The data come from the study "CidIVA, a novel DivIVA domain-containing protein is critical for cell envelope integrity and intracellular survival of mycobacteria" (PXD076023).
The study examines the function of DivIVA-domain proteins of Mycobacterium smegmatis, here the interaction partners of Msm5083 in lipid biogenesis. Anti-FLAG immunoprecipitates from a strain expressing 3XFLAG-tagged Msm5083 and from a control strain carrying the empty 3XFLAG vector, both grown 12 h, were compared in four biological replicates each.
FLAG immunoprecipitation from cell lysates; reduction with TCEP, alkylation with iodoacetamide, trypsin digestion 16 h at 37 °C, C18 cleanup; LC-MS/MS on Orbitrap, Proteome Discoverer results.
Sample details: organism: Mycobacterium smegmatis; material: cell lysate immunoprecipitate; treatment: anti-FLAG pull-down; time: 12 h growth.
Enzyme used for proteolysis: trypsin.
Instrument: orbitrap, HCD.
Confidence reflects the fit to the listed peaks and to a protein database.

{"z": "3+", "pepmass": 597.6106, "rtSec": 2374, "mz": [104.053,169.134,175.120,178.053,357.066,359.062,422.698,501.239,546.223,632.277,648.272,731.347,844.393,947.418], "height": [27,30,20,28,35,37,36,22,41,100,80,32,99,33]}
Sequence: RSEAGMVTDPVTC[Carbamidomethyl]RPD
Conf.: 90%
Modified residues: carbamidomethylation on C13
Precursor error: +0.7 ppm
Share of listed intensity explained: 69%
Bond coverage: 5 of 15
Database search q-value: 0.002
Measured neutral mass: 1789.810 Da
Termini: one end was not made by the enzyme
Order not shown by the fragments: R1-G5, T8-D9, P10-V11, T12-D16
Fragment annotation: 648.272 is y5, 844.393 is y7, 422.698 is y7++, 501.239 is b5, 632.277 is b6, 731.347 is b7, 947.418 is b9, 104.053 is imm(M)